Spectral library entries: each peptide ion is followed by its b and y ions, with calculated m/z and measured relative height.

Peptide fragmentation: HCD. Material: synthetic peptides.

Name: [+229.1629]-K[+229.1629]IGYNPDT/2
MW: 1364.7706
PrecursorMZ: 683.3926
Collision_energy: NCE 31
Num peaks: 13
235.092 10 y2
332.145 250 y3
446.188 30 y4
460.802 130 b4++
517.824 739 b5++
566.350 100 b6++
587.428 100 b1
623.863 999 b7++
700.512 40 b2
757.534 40 b3
779.357 10 y7
920.597 50 b4
1034.640 250 b5

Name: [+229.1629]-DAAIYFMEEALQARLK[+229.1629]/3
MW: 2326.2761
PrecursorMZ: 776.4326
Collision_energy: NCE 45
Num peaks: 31
345.197 639 b1
358.753 20 y4++
376.276 390 y1
416.234 549 b2
422.782 10 y5++
479.324 20 y6++
487.271 999 b3
489.360 250 y2
514.843 80 y7++
579.364 30 y8++
600.355 679 b4
643.885 10 y9++
645.461 30 y3
709.405 20 y10++
716.498 30 y4
763.419 490 b5
782.940 20 y11++
844.557 50 y5
864.471 20 y12++
910.487 220 b6
957.641 30 y6
1028.678 70 y7
1041.528 30 b7
1157.720 60 y8
1170.570 30 b8
1286.763 40 y9
1299.613 20 b9
1370.650 30 b10
1417.803 60 y10
1564.872 50 y11
1727.935 40 y12

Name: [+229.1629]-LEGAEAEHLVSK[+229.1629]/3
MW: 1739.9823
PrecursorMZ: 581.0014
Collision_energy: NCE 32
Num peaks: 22
343.254 30 b1
376.276 120 y1
406.763 190 y5++
463.308 549 y2
471.285 10 y6++
472.297 30 b2
506.803 30 y7++
529.318 10 b3
533.772 999 b8++
562.376 869 y3
590.314 320 b9++
600.355 50 b4
635.354 20 y10++
639.848 110 b10++
675.460 440 y4
683.364 30 b11++
699.875 20 y11++
729.398 170 b5
800.435 170 b6
812.519 60 y5
929.478 709 b7
1066.537 30 b8

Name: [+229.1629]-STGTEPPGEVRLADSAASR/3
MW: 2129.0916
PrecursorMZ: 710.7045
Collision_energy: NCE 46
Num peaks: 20
175.119 589 y1
262.151 90 y2
317.202 270 b1
333.188 60 y3
404.225 60 y4
418.250 160 b2
475.271 280 b3
491.257 999 y5
523.291 230 y10++
576.319 509 b4
606.284 90 y6
664.849 70 y13++
705.362 809 b5
713.376 330 y14++
790.405 250 y8
802.414 40 b6
820.428 180 b14++
863.944 40 b15++
899.467 30 b7
1085.531 40 b9

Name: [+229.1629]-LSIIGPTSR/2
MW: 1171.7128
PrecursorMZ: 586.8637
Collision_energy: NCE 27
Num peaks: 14
175.119 529 y1
262.151 50 y2
343.254 779 b1
430.286 320 b2
460.251 110 y4
517.273 370 y5
543.370 569 b3
630.357 380 y6
656.454 769 b4
713.476 470 b5
743.441 190 y7
830.473 999 y8
911.576 210 b7
998.608 210 b8

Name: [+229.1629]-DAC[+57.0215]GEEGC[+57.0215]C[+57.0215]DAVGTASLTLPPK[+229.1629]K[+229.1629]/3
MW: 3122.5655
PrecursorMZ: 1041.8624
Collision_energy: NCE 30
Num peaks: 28
345.197 30 b1
376.276 70 y1
416.234 50 b2
464.323 420 y4++
520.865 40 y5++
571.389 70 y6++
576.265 30 b3
627.931 20 y7++
706.966 30 y9++
733.534 30 y2
762.329 80 b5
786.000 50 y11++
830.586 70 y3
835.534 30 y12++
871.053 40 y13++
891.372 140 b6
927.639 999 y4
948.393 40 b7
1040.723 120 y5
1108.424 100 b8
1117.108 40 y17++
1141.771 120 y6
1254.855 40 y7
1341.887 100 y8
1383.481 90 b10
1454.518 130 b11
1553.587 140 b12
1570.993 40 y11

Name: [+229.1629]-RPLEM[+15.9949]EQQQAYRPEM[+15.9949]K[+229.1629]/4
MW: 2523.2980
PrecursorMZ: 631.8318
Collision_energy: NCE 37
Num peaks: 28
193.639 208 b1++
298.708 125 b3++
363.229 999 b4++
375.207 333 y4++
376.276 500 y1
386.271 333 b1
436.747 166 b5++
453.257 125 y5++
501.268 500 b6++
523.311 208 y2
534.789 250 y6++
565.297 583 b7++
570.308 583 y7++
592.640 791 b12+++
629.327 666 b8++
634.337 708 y8++
652.354 208 y3
668.005 291 b14+++
693.356 916 b9++
698.366 624 y9++
725.451 83 b4
728.874 624 b10++
749.406 708 y4
762.396 666 y10++
810.406 250 b11++
826.917 166 y11++
888.457 83 b12++
1001.504 83 b14++

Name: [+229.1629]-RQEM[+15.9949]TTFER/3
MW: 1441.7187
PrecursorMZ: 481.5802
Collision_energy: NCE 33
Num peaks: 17
175.119 999 y1
193.639 70 b1++
226.119 30 y3++
257.669 80 b2++
276.642 40 y4++
304.162 70 y2
322.190 280 b3++
386.271 40 b1
395.708 50 b4++
446.231 140 b5++
451.230 270 y3
496.755 170 b6++
552.278 410 y4
570.289 190 b7++
634.811 539 b8++
653.325 260 y5
800.361 50 y6

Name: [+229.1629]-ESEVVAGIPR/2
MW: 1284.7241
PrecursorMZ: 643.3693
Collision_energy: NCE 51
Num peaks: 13
175.119 260 y1
272.172 240 y2
359.213 200 b1
442.277 30 y4
446.245 170 b2
513.314 40 y5
575.287 999 b3
674.356 699 b4
711.451 40 y7
773.424 260 b5
844.461 100 b6
901.483 40 b7
927.526 20 y9

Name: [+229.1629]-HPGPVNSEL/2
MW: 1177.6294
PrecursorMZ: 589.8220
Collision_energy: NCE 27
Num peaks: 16
132.102 20 y1
261.145 30 y2
348.177 30 y3
359.216 110 b5++
367.229 729 b1
416.237 360 b6++
459.753 270 b7++
462.219 50 y4
521.303 150 b3
524.275 999 b8++
658.341 60 y6
717.424 170 b5
812.415 380 y8
831.467 90 b6
918.500 40 b7
1047.542 30 b8

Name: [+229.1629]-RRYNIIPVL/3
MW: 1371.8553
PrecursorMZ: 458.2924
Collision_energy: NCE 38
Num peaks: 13
132.102 360 y1
231.170 20 y2
271.690 20 b2++
328.223 30 y3
353.222 20 b3++
386.271 10 b1
410.243 490 b4++
466.785 809 b5++
523.327 999 b6++
571.853 430 b7++
621.388 100 b8++
819.479 10 b4
932.563 20 b5